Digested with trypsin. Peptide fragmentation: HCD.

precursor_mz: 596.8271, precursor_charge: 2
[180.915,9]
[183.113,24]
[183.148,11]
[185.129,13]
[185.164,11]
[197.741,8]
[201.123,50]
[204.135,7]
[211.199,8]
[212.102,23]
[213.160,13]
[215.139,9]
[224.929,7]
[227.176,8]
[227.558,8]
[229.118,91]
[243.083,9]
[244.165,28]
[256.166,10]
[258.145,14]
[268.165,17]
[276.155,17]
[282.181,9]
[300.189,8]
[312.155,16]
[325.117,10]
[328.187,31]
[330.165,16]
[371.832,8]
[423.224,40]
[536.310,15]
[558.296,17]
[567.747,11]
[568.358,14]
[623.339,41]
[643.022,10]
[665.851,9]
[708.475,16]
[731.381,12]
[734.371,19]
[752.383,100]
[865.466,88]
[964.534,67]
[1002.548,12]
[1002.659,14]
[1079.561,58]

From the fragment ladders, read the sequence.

A precursor at m/z 596.8271 with charge 2+ means a neutral mass of 1191.640 Da.

y ions read from the C-terminal end; the starting point is water plus a proton (19.018):
y2 276.155: +257.137 = maybe E + K, or R + T; order not shown
y3 423.224: +147.069 = F
y4 536.310: +113.086 = L/I
y5 623.339: +87.029 = S
y6 752.383: +129.044 = E
y7 865.466: +113.083 = L/I
y8 964.534: +99.068 = V
y9 1079.561: +115.027 = D
Going from the last y ion to the whole peptide (MH+): 113.09 = L/I

We read the b series from the N-terminus, starting from a proton (1.007):
b2 229.118: +228.111 = maybe D + L/I, or E + V, or M + P; order not shown
b3 328.187: +99.069 = V

Combined: LDVLESLF<257.137>. These steps give only the mass of each gap. Read L as L or I.

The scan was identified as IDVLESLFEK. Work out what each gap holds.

The gap of 257.137 is EK, calculated 257.138.
Its calculated mass is 1191.639 Da, and the precursor gives 1191.640.

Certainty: 99%
Assignments: internal VL-CO = 185.164, a(2) = 201.123, internal VL = 213.160, b(2) = 229.118, y(2)-H2O = 258.145, y(2) = 276.155, a(3) = 300.189, internal LES-H2O = 312.155, b(3) = 328.187, internal LES = 330.165, y(3) = 423.224, y(4) = 536.310, y(5) = 623.339, y(6)-H2O = 734.371, y(6) = 752.383, y(7) = 865.466, y(8) = 964.534, y(9) = 1079.561